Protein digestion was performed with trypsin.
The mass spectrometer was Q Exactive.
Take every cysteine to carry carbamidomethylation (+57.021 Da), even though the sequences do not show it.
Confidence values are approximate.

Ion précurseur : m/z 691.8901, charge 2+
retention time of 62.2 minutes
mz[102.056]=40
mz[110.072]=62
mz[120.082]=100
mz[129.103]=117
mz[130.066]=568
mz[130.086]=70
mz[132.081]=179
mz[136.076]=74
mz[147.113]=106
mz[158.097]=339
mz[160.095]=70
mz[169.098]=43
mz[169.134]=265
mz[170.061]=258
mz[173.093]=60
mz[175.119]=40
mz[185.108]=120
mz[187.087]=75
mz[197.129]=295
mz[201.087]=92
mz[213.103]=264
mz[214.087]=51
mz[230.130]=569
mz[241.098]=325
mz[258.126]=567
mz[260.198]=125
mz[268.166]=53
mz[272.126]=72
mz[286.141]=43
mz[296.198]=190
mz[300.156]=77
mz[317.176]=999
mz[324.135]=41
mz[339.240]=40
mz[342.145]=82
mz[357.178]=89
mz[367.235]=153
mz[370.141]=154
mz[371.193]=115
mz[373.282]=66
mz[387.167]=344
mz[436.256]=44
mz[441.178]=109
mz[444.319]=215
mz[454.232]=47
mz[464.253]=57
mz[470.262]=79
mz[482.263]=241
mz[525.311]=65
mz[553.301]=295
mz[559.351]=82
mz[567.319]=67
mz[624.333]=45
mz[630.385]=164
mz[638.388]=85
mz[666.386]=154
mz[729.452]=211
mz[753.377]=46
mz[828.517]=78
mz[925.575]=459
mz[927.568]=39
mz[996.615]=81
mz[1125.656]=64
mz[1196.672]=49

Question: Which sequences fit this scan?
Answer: WAEAPVVADALLK
Assignment confidence: high
Also possible: n/a

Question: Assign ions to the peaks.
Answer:
102.06,E immonium
129.10,y1-H2O
130.09,y1-NH3
147.11,y1
230.13,a2
258.13,b2
260.20,y2
268.17,int(APV)
272.13,int(AEA)
286.14,int(VAD)
296.20,int(PVV)
300.16,int(DAL)
357.18,int(VADA)
367.24,int(APVV)
371.19,int(ADAL)
373.28,y3
387.17,b3
444.32,y4
482.26,int(PVVAD)
553.30,int(PVVADA)
559.35,y5
630.39,y6
729.45,y7
828.52,y8
925.58,y9
996.62,y10
1125.66,y11

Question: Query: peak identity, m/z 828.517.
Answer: That's y8 at m/z 828.517, in other words the last 8 residues (VVADALLK), charge 1+.

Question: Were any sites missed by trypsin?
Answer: Count: 0.

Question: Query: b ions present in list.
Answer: b2 and b3.

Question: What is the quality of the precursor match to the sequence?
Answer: The error is +3.7 ppm relative to the theoretical m/z of 691.8876.